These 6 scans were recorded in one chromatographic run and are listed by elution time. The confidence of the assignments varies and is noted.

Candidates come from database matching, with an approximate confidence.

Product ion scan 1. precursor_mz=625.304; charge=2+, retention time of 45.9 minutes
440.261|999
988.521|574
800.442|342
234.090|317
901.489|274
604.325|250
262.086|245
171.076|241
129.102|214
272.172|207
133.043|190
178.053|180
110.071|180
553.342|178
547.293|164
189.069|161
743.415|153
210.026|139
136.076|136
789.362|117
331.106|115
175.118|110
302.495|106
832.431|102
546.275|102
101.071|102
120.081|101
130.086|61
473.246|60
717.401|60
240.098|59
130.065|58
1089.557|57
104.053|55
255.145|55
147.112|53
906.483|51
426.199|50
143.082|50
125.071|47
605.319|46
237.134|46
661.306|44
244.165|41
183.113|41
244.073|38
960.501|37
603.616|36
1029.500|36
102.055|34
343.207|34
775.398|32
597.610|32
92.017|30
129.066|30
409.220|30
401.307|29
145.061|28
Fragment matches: 133.043 = a1; 175.118 = y1; 234.090 = a2; 244.073 = b2-H2O; 255.145 = y2-NH3; 262.086 = b2; 272.172 = y2; 331.106 = b3-H2O; 343.207 = y3; 440.261 = y4; 553.342 = y5; 743.415 = y6; 800.442 = y7; 901.489 = y8; 988.521 = y9; 1089.557 = y10
Proposed sequence: C[Carbamidomethyl]TSTGW[Trp->Kynurenin]IPAPR
P(correct): 90%
Modified residues: carbamidomethylation on C1 and oxidation to kynurenine on W6
Calculated monoisotopic mass: 1248.5921 Da
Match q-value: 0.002
Species: Homo sapiens
Order not shown by the fragments: none

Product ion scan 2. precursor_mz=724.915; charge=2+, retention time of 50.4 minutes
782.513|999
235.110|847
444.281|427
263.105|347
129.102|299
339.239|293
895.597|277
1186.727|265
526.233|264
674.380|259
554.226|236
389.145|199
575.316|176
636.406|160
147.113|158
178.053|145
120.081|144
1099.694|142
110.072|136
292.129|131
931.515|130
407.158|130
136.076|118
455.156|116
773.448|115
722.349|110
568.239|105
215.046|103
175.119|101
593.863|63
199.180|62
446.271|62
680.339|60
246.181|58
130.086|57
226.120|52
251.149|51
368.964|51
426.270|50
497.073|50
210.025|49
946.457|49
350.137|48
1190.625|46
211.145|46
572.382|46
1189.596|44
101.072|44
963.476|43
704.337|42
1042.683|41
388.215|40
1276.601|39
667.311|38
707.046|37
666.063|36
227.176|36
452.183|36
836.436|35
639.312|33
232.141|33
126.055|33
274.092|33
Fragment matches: 120.081 = immonium F; 129.102 = y1-H2O; 130.086 = y1-NH3; 147.113 = y1; 211.145 = int. IP; 235.110 = a2; 246.181 = y2; 263.105 = b2; 292.129 = int. SGF; 339.239 = int. PLK; 350.137 = b3; 389.145 = b4-H2O; 407.158 = b4; 426.270 = y4-H2O; 444.281 = y4; 526.233 = a5; 554.226 = b5; 572.382 = y5; 593.863 = y11 2+; 636.406 = int. PLKPTV; 639.312 = a6; 667.311 = b6; 782.513 = y7; 895.597 = y8; 1099.694 = y10; 1186.727 = y11
Proposed sequence: M[Dioxidation]VSGFIPLKPTVK
P(correct): 90%
Modified residues: dioxidation on M1
Calculated monoisotopic mass: 1447.8109 Da
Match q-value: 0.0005
Order not shown by the fragments: M1-V2, P7-L8, P10-T11

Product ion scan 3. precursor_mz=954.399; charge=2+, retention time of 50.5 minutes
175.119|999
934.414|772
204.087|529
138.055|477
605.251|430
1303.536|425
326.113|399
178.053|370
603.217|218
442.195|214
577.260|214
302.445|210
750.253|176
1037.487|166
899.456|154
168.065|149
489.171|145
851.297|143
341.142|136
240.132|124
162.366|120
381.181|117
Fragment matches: 175.119 = y1; 326.113 = y2; 341.142 = int. PEN; 442.195 = b4; 489.171 = y3; 577.260 = a5; 603.217 = y4; 605.251 = b5; 750.253 = y5; 851.297 = y6; 1303.536 = y11
Proposed sequence: TPENYPNAGLTM[Oxidation]NYC[Trioxidation]R
P(correct): 90%
Modified residues: oxidation on M12 and trioxidation on C15
Calculated monoisotopic mass: 1906.7826 Da
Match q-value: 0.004
Species: Homo sapiens
Order not shown by the fragments: T1-N4, P6-L10

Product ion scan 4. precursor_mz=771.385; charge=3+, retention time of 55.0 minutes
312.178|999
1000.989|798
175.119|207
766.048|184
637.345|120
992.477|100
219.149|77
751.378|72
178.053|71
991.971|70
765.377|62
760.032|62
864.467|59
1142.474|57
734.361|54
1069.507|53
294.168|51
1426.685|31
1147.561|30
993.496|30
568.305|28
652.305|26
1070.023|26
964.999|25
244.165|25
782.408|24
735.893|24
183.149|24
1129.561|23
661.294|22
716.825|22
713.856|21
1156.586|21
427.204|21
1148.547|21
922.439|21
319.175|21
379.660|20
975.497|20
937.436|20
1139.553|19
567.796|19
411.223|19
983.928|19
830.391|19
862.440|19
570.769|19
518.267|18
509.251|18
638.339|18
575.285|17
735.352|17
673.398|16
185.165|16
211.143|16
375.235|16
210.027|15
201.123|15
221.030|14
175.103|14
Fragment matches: no ion series assigned
Proposed sequence: no reliable match

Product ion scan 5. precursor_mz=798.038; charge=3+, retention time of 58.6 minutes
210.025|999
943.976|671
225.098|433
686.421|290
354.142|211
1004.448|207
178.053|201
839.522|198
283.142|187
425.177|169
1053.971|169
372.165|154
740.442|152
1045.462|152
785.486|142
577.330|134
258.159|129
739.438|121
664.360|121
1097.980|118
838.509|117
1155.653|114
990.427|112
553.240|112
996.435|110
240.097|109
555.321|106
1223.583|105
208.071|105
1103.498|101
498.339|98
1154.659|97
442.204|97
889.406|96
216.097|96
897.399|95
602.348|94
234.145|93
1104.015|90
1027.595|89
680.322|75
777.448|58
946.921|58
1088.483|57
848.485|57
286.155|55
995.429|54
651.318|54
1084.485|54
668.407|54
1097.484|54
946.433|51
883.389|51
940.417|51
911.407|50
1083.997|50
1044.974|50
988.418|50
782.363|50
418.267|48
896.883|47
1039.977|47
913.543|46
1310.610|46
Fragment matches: no ion series assigned
Proposed sequence: unknown

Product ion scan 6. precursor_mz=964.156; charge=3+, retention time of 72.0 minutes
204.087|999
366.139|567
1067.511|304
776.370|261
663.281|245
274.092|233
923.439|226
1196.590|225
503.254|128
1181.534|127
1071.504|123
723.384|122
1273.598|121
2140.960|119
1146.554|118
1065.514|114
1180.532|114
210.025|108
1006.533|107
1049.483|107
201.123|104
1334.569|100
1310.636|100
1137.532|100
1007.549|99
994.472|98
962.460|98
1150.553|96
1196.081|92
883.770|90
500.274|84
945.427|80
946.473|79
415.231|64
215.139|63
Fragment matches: 215.139 = a2; 500.274 = b4; 503.254 = y5; 663.281 = y6; 776.370 = y7; 923.439 = y8; 994.472 = y9; 1065.514 = y10; 1067.511 = y20 2+; 1137.532 = y22-H2O 2+; 1146.554 = y22 2+; 1180.532 = y11; 1181.534 = y11 isotope; 1196.081 = y23 2+; 1196.590 = y23 2+ isotope
Proposed sequence: LEKEVGTPHGIILDSVDAAFIC[Carbamidomethyl]PGSSR with a sodium ion in place of a proton (+21.982 Da) (unlocalised)
P(correct): 40%

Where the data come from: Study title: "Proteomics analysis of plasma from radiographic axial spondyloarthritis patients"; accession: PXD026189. Species: Homo sapiens. Plasma proteomics of biologic-naive axial spondyloarthritis patients before and during treatment with the TNF inhibitor adalimumab, sampled at baseline, day 3-5, week 2 and week 14. Patients were classified as responders or non-responders by ASAS20 at week 14 to find markers of treatment effect and response. Sample details: material: depleted plasma; time: baseline; treatment: none (pre-treatment); clinical group: axial spondyloarthritis, non-responder. Enzyme used for proteolysis: trypsin. Instrument used: Q Exactive HF.